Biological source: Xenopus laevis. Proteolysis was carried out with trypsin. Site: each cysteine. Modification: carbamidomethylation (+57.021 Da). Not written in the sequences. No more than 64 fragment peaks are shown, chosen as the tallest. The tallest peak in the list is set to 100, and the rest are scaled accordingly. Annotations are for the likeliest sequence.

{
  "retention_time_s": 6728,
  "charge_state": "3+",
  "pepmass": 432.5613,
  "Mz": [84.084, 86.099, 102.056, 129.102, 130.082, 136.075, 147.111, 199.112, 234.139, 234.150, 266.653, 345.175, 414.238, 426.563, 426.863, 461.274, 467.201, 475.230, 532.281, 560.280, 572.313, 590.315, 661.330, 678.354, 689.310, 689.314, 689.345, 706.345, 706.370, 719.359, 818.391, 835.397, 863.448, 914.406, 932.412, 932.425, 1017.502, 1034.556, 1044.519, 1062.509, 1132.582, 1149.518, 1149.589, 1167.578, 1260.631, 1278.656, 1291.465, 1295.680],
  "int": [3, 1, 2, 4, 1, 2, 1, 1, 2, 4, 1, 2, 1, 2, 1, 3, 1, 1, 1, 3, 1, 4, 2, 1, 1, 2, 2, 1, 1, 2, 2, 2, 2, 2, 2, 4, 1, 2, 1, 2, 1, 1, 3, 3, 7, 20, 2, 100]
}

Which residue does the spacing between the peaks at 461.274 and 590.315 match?
It works out to 129.041, which fits glutamate (E) (residue mass 129.043).

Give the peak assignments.
147.111 (y(1) +K); 234.150 (y(2) +S); 461.274 (y(4) +NL); 590.315 (y(5) +E); 719.359 (y(6) +E); 1167.578 (y(9) +REY); 414.238 (b(3) +KRE); 706.345 (b(5) +YE); 835.397 (b(6) +E); 475.230 (b(7)²⁺ +N); 1062.509 (b(8) +L); 1149.589 (b(9) +S); 129.102 (y(1)-H2O); 130.082 (y(1)-NH3); 572.313 (y(5)-H2O); 199.112 (b(3)-NH3²⁺); 560.280 (b(4)-NH3); 689.314 (b(5)-NH3); 345.175 (b(5)-NH3²⁺); 818.391 (b(6)-NH3); 932.412 (b(7)-NH3); 1044.519 (b(8)-H2O); 678.354 (a(5)); 426.563 (precursor-H2O³⁺); 1295.680 (precursor); 84.084 (immonium K-NH3); 86.099 (immonium L/I); 102.056 (immonium E); 136.075 (immonium Y)

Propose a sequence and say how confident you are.
KREYEENLSK - confident

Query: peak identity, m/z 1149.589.
The ion at m/z 1149.589 is b(9), corresponding to the first 9 residues (KREYEENLS), charge 1+.